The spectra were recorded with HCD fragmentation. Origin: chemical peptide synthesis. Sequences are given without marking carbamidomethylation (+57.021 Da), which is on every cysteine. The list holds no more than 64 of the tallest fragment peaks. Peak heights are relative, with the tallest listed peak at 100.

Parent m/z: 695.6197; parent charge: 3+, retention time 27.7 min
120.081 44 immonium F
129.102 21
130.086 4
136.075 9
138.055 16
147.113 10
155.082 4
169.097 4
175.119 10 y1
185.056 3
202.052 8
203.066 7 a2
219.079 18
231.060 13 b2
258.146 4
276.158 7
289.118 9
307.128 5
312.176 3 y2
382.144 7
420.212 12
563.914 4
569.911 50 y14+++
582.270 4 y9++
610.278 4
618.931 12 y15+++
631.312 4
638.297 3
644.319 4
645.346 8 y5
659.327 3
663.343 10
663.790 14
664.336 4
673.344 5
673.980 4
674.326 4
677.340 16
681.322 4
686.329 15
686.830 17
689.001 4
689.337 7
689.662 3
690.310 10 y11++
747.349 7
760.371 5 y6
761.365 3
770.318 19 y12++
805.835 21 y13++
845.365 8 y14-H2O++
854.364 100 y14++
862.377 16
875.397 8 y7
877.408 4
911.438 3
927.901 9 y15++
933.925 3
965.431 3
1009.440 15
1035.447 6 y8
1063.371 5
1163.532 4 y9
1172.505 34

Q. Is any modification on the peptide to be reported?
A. The answer is no.

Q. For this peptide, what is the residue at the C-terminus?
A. Arginine, written R.

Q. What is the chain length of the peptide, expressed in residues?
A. Residue count: 17.

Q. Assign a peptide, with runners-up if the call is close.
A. {"DDFPACTDKCDDSFVHR": "99%"}